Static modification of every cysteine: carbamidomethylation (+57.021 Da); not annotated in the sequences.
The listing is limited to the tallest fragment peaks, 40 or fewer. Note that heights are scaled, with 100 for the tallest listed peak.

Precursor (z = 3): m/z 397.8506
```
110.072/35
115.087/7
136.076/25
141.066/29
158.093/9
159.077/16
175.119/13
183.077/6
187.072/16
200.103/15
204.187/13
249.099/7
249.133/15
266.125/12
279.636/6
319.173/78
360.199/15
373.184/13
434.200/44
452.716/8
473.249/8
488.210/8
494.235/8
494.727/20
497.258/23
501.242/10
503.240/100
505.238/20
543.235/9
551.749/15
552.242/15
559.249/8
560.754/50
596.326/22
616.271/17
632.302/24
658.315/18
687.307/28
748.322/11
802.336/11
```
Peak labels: 175.119 is y1 | 319.173 is y3 | 434.200 is y4 | 505.238 is y5 | 748.322 is y7 | 452.716 is y8^2+ | 503.240 is y9^2+ | 560.754 is y10^2+ | 187.072 is b2 | 559.249 is b5 | 687.307 is b6 | 158.093 is y1-NH3 | 488.210 is y5-NH3 | 616.271 is y6-NH3 | 494.235 is y9-H2O^2+ | 494.727 is y9-NH3^2+ | 551.749 is y10-H2O^2+ | 552.242 is y10-NH3^2+ | 159.077 is a2 | 200.103 is int QA | 373.184 is int DTR | 501.242 is int TRDQ
Hits:
1. ADTRDQADGSR (0.99)
Molecular formula: C44H74N18O21 | Theoretical neutral mass: 1190.5276 Da | Mass error: +2.0 ppm | Backbone bonds with an ion: 9 of 10 | Taxon: Homo sapiens | Order not fixed by the main ion series: G9-S10

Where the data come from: Species: Homo sapiens. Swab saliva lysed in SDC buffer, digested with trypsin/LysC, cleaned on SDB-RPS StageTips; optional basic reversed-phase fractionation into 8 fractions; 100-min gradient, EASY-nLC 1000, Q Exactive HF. Conditions of this sample: material: saliva; clinical group: healthy. Fragmentation = HCD.